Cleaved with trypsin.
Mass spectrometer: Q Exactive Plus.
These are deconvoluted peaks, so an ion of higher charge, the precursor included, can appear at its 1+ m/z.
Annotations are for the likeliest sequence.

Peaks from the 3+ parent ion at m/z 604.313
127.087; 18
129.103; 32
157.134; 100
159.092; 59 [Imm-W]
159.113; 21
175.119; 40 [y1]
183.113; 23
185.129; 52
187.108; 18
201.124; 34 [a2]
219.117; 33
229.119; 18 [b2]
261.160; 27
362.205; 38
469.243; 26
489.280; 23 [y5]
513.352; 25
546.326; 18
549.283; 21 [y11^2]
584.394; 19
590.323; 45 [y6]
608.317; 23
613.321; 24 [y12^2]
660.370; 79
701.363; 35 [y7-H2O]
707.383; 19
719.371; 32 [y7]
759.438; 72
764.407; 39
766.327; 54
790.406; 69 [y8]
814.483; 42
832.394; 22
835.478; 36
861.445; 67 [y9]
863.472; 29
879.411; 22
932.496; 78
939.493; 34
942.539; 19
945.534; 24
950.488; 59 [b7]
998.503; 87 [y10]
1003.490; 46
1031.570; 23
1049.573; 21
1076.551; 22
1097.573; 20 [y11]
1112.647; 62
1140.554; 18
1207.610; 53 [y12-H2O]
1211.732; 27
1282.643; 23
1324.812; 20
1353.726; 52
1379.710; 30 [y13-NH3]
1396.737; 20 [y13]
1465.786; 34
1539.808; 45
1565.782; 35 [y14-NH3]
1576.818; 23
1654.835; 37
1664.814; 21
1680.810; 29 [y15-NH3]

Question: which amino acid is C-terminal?
Arginine, i.e. R.

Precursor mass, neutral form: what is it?
1809.917 Da, the result of (m/z minus 1.00728) times 3.

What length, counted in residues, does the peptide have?
Peptide length = 16 residues.

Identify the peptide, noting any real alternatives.
LDWK(+43.01)QVHAAETAVSGR 0.85

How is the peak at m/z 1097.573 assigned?
The peak at m/z 1097.573 is assigned to y11, which represents the last 11 residues (VHAAETAVSGR), charge 1+.